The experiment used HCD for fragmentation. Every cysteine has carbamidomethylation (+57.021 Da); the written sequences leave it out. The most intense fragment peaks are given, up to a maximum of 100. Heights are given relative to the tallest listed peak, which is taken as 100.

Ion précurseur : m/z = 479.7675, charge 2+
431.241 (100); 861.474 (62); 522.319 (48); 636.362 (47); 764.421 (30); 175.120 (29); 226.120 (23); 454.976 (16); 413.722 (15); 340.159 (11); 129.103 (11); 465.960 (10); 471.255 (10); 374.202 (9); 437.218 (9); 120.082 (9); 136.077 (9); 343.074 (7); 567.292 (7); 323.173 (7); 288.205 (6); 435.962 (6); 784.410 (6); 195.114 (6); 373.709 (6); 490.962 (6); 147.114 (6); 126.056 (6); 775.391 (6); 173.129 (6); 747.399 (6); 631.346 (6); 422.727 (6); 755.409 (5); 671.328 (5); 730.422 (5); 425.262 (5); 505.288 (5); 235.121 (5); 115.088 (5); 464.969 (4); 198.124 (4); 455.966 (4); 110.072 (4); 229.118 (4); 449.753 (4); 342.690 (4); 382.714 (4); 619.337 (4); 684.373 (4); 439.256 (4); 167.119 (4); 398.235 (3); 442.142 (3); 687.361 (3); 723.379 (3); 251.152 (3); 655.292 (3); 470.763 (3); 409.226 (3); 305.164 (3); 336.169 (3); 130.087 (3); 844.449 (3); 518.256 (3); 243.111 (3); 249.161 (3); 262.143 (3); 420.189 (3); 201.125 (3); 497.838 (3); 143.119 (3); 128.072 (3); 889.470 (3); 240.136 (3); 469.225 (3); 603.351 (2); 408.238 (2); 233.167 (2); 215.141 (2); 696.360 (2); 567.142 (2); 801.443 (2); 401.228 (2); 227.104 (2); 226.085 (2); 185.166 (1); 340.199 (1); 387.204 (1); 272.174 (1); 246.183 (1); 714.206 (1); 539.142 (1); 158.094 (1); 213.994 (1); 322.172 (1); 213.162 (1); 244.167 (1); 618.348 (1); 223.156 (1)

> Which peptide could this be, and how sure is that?
#1 PPQNPHLR, high, 99%

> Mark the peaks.
imm. H	110.072
y1-NH3	158.094
a2	167.119
y1	175.120
b2	195.114
PQ-CO internal	198.124
HL-CO internal	223.156
PQ internal	226.120
PH internal	235.121
QN internal	243.111
HL internal	251.152
y2	288.205
b3-H2O	305.164
b3	323.173
b6^2	336.169
y6-NH3^2	374.202
y6^2	382.714
y3-NH3	408.238
b4-NH3	420.189
y7-NH3^2	422.727
y3	425.262
y7^2	431.241
b4	437.218
precursor-H2O^2	470.763
precursor-NH3^2	471.255
y4-NH3	505.288
y4	522.319
y5-NH3	619.337
y5	636.362
b6	671.328
PQNPHL internal	687.361
y6-NH3	747.399
y6	764.421
b7	784.410
y7-NH3	844.449
y7	861.474

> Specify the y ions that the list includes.
y1, y2, y3, y4, y5, y6 and y7.

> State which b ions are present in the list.
b2, b3, b4, b6 and b7.